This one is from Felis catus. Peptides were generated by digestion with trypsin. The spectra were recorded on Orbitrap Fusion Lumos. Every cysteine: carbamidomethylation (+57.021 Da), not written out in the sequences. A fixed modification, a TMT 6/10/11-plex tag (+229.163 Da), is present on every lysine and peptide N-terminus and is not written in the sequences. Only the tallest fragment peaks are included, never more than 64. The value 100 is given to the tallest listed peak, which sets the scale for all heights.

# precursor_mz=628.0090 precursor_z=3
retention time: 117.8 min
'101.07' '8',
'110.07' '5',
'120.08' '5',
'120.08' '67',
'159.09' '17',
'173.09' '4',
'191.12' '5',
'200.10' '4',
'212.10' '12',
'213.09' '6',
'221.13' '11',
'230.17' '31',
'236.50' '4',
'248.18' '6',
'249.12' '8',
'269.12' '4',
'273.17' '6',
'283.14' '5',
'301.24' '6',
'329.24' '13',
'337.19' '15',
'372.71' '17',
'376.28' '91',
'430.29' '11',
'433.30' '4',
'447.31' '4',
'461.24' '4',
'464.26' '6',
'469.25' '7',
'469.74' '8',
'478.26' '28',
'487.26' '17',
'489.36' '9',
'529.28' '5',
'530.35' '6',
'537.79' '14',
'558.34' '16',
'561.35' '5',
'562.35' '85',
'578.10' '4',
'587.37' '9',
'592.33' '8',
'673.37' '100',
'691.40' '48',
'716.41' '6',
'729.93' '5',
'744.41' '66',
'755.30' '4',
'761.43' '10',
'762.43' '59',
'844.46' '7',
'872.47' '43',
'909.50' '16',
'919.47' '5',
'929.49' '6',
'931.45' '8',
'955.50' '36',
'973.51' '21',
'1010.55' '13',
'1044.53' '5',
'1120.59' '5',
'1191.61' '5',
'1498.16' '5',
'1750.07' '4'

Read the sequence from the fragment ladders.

The uncharged mass of the precursor at m/z 628.0090 (3+) is 1881.005 Da.

Beginning at water plus a proton (19.018), read the y ions from the C-terminus:
y1 376.28: +357.26 = K(+229.16)
y2 562.35: +186.07 = W
y3 691.40: +129.05 = E
y4 762.43: +71.03 = A
y5 909.50: +147.07 = F
y6 1010.55: +101.05 = T
From the last y ion to the intact peptide (MH+): 871.46 = an unread stretch

b series (read from the N-terminus; start 1.007, a proton):
b1 329.24: +328.23 = V with the terminal +229.16
b2 430.29: +101.05 = T
b3 558.34: +128.05 = Q
b4 673.37: +115.03 = D
b5 744.41: +71.04 = A
b6 872.47: +128.06 = Q
b7 973.51: +101.04 = T
b8 1120.59: +147.08 = F
b9 1191.61: +71.02 = A
Step from the final b ion to the whole peptide (MH+ - H2O): 672.39 = an unread stretch

Spectrum assigned to VTQDAQTFAEWK (calc. 1881.004 Da).

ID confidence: 0.99
Fragment ions: 376.28 = y1+, 562.35 = y2+, 691.40 = y3+, 762.43 = y4+, 909.50 = y5+, 1010.55 = y6+, 329.24 = b1+, 430.29 = b2+, 558.34 = b3+, 673.37 = b4+, 744.41 = b5+, 872.47 = b6+, 973.51 = b7+, 1120.59 = b8+, 1191.61 = b9+, 273.17 = y2-NH3++, 955.50 = b7-H2O+, 301.24 = a1+, 530.35 = a3+, 716.41 = a5+, 200.10 = AQ internal, 221.13 = TF-CO internal, 249.12 = TF internal, 101.07 = imm(Q), 120.08 = imm(F), 159.09 = imm(W), 230.17 = intact tag